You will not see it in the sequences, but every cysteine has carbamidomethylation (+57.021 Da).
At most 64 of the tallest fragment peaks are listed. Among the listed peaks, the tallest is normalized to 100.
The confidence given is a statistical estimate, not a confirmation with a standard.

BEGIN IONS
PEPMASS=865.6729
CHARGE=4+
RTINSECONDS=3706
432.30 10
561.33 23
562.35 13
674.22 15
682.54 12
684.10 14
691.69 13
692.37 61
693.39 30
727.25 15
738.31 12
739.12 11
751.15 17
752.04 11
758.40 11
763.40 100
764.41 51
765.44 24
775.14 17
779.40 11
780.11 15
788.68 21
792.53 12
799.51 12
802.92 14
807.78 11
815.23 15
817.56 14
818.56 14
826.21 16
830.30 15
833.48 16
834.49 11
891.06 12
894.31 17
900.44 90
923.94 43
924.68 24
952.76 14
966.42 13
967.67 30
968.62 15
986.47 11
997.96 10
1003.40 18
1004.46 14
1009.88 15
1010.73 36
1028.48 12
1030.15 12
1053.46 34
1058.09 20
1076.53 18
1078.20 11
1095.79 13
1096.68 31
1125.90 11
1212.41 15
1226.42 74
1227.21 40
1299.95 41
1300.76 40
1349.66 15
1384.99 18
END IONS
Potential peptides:
1. AFLDQKPEGVPLRELPLDDDSDFVAMEQER - 0.90
PTMs: none | Elemental formula: C151H235N39O52S | Explained intensity: 35% | Bond coverage: 8 of 29 | Measured neutral mass: 3458.662 Da
Assignments: 763.40 -> y6 | 1226.42 -> b22++ | 692.37 -> y5 | 764.41 -> y6 iso1 | 923.94 -> b25+++ | 1299.95 -> b23++ | 693.39 -> y5 iso1 | 561.33 -> y4 | 1384.99 -> b25++ | 1349.66 -> b24++ | 952.76 -> b17++ | 986.47 -> b9 | 432.30 -> y3

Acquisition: Sample: Trypanosoma cruzi Dm28c. The study looks for protein interactors of the mRNA export factors TcSub2 and TceIF4AIII in Trypanosoma cruzi, to find new parts of the trypanosome mRNA maturation and export machinery. Each bait purification is paired with a wild-type control purification. Recorded for this sample: strain: Dm28c; genotype: wild type. Digestion protease: trypsin. Instrument for these spectra: LTQ Orbitrap XL ETD. Expect fragment mass errors of up to 0.5 m/z.